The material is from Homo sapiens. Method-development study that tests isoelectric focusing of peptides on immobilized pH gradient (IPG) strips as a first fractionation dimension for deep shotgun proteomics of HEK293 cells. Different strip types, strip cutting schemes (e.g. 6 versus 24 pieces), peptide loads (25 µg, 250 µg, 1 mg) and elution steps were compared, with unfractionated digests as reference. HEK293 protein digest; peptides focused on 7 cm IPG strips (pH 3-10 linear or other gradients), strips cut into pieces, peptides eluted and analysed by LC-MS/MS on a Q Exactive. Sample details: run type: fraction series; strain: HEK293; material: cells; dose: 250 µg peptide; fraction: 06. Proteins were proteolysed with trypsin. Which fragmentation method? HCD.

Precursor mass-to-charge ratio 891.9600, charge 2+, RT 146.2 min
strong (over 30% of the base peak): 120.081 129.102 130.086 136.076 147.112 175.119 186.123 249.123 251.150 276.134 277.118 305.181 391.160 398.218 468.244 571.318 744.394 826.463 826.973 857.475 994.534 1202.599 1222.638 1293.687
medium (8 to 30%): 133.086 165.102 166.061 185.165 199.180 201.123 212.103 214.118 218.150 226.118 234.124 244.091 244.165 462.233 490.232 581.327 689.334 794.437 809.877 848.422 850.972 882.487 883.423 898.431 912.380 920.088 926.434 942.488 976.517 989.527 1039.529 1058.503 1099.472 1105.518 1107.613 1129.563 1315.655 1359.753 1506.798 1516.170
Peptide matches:
1) FQ(deam)NVADLHLYLYSAK	likely, 80%
2) FQN(deam)VADLHLYLYSAK	unlikely, 5%
Protein: Glycine--tRNA ligase (GARS1, P41250) | Position in protein: 365-379 | Taxon: Homo sapiens | Measured neutral mass: 1781.905 Da
Explained peaks, taking the likeliest candidate: {"120.081": "Imm-F", "129.102": "y1-H2O", "130.086": "y1-NH3", "136.076": "Imm-Y", "147.112": "y1", "186.123": "int. NV-CO", "201.123": "y2-NH3", "214.118": "int. NV", "218.150": "y2", "244.091": "int. Q(deam)N", "249.123": "a2", "251.150": "int. LH", "277.118": "b2", "305.181": "y3", "391.160": "b3", "462.233": "a4", "468.244": "y4", "490.232": "b4", "581.327": "y5", "744.394": "y6", "857.475": "y7", "926.434": "b8", "976.517": "y8-H2O", "994.534": "y8", "1039.529": "b9", "1107.613": "y9", "1202.599": "b10", "1222.638": "y10", "1293.687": "y11", "1315.655": "b11", "1506.798": "y13"}